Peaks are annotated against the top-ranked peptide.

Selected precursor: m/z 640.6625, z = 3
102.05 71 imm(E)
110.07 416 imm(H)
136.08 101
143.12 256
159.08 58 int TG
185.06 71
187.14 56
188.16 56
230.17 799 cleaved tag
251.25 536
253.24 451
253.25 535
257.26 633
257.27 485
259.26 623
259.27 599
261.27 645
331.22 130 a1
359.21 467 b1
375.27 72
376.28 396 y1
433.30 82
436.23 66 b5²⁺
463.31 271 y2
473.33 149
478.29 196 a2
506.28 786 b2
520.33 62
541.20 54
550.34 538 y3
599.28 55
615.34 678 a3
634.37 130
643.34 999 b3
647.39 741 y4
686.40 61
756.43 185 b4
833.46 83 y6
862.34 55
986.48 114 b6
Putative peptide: (tmt)-EFHLN(deam)DTGEPSSK(tmt)
ID confidence: very high
Mods: a TMT 6/10/11-plex tag on the N-terminus, deamidation on N5 and a TMT 6/10/11-plex tag on K13
Molecular formula: C78[13C]8H132N18[15N]2O29
Calculated mass: 1918.9678 Da
Precursor error: -1.1 ppm
Share of listed intensity explained: 55%
Cleavages seen: 11 of 12
From protein: Template-activating factor I (MGAL_10B048940, A0A8B6HGW7)
Precursor neutral mass: 1918.966 Da

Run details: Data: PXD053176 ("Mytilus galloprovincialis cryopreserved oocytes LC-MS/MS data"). Organism of origin: Mytilus galloprovincialis. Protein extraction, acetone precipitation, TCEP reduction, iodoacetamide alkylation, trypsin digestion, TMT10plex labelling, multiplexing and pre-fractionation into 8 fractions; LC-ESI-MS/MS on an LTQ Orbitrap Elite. Sample details: material: oocytes; multiplexed conditions: seawater control, DMSO 1.5 M, ethylene glycol 1.5 M, each cryoprotectant with flash freezing or monitored slow freezing; fraction: 3. The proteins underwent trypsin digestion. Instrument used: LTQ Orbitrap Elite.